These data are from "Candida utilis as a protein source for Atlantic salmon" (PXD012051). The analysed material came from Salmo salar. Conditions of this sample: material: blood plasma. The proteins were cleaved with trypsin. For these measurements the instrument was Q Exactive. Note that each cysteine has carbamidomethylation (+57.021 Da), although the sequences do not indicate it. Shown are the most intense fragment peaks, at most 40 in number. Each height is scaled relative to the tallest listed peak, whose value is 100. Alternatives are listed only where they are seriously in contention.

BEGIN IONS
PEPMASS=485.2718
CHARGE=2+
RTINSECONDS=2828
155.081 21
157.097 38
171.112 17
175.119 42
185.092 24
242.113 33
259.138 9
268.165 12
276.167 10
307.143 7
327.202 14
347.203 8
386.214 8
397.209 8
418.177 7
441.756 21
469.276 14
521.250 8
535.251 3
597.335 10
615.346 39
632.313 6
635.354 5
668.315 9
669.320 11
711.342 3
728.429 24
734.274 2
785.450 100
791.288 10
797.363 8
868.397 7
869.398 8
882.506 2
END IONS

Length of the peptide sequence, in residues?
Peptide length = 9 residues.

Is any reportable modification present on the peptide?
None to report.

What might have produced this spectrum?
  SPGLEPLTR	99%

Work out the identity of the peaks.
155.081 → internal-PG
157.097 → a2
171.112 → internal-GL
175.119 → y1
185.092 → b2
242.113 → b3
259.138 → y2-NH3
268.165 → internal-PGL
276.167 → y2
397.209 → internal-PGLE
441.756 → y8^2+
469.276 → y4-NH3
597.335 → y5-H2O
615.346 → y5
728.429 → y6
785.450 → y7
882.506 → y8

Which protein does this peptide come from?
Complement C3 (LOC106595495, A0A1S3QRL5), residues 156 to 164 (shared; other genes: 2).

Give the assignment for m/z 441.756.
The signal at m/z 441.756 is annotated y8^2+: the last 8 residues (PGLEPLTR), charge 2+.

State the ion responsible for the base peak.
You are looking at y7 at m/z 785.450, which corresponds to the last 7 residues (GLEPLTR), charge 1+.

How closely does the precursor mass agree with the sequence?
The expected m/z is 485.2718, making the error 0.0 ppm.